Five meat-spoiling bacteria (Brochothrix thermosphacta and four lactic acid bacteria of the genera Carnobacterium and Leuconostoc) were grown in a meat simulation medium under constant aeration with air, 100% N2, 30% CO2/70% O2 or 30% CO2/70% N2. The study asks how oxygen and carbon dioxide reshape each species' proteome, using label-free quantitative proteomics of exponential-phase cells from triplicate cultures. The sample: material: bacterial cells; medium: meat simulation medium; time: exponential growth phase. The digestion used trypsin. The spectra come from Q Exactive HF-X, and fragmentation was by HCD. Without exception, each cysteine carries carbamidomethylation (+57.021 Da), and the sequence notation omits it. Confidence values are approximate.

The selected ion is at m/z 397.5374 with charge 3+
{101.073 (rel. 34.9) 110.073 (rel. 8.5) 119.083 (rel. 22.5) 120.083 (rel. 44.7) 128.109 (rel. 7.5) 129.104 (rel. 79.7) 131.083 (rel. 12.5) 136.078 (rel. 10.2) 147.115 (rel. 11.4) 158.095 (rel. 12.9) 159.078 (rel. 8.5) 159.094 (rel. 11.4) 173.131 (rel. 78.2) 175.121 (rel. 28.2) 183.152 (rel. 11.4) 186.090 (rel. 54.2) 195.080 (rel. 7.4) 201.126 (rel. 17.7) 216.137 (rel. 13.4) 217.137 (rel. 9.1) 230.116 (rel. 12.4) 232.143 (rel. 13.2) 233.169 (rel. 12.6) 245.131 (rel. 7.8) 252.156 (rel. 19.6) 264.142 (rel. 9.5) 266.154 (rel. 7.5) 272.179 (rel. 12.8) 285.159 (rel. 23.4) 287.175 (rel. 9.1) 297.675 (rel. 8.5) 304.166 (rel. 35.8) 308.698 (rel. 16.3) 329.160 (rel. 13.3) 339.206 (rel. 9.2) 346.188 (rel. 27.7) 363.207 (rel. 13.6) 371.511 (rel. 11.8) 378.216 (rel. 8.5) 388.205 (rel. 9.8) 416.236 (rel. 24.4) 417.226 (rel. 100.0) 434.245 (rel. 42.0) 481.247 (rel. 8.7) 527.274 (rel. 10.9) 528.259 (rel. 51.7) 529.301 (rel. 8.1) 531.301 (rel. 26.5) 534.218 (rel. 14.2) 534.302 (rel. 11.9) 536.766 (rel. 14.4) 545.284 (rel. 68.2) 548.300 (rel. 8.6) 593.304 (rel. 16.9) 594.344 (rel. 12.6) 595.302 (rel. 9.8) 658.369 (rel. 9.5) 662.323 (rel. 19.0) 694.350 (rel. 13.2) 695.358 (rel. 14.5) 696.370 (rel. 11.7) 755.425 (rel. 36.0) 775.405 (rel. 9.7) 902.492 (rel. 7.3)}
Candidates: {"TQWLKDDER": 0.90}
PTMs: none | Chemical formula: C51H79N15O18 | Error: +14.8 ppm | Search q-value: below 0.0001 | Measured neutral mass: 1189.590 Da
What each peak is: 101.073 is imm(Q), 158.095 is y_1-NH3, 159.094 is imm(W), 175.121 is y_1, 230.116 is b_2, 304.166 is y_2, 388.205 is y_6++, 481.247 is y_7++, 534.218 is y_4, 536.766 is y_8-NH3++, 662.323 is y_5, 775.405 is y_6